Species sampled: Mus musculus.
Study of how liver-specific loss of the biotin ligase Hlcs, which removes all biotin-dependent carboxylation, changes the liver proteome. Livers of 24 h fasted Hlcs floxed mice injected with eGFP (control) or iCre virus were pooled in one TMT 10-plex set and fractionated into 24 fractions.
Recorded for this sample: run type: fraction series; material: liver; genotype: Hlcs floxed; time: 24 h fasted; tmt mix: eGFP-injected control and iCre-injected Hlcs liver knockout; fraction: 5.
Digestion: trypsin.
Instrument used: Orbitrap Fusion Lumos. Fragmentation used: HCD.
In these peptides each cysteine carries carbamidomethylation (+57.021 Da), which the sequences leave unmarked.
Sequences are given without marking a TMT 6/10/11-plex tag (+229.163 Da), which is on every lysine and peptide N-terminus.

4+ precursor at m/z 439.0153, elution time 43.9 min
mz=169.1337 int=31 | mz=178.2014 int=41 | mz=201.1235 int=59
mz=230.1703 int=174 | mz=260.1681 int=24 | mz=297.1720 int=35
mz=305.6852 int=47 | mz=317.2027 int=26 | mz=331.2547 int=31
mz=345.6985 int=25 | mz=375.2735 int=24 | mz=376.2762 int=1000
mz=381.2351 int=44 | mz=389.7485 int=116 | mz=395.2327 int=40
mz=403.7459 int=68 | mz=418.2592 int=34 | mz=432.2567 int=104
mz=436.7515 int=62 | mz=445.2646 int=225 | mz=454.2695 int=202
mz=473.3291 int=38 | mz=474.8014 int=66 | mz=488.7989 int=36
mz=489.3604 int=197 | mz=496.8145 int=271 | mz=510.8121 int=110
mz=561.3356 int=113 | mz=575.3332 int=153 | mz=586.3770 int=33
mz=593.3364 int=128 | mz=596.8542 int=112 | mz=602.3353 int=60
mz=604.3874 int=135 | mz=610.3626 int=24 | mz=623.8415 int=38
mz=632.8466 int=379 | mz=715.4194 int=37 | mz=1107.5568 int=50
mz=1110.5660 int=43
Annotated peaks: 376.2762 -> y1 +K, 489.3604 -> y2 +L, 604.3874 -> y3 +D, 317.2027 -> b1 +S, 610.3626 -> b3 +HR, 305.6852 -> b3^2, 403.7459 -> b5^2 +PV, 510.8121 -> b7^2 +TL, 575.3332 -> b8^2 +E, 632.8466 -> b9^2 +D, 586.3770 -> y3-H2O, 715.4194 -> y4-H2O, 593.3364 -> b3-NH3, 297.1720 -> b3-NH3^2, 345.6985 -> b4-NH3^2, 395.2327 -> b5-NH3^2, 445.2646 -> b6-H2O^2, 623.8415 -> b9-H2O^2, 201.1235 -> internal-VT, 230.1703 -> cleaved tag
Leading candidate: SHRPVTLEDLK
Probability: 0.99
Theoretical neutral mass: 1752.0300 Da
Error: +1.2 ppm
Matched intensity: 66%
Backbone bonds with an ion: 7 of 10
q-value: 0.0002
Order not fixed by the main ion series: H2-R3, P4-V5, T6-L7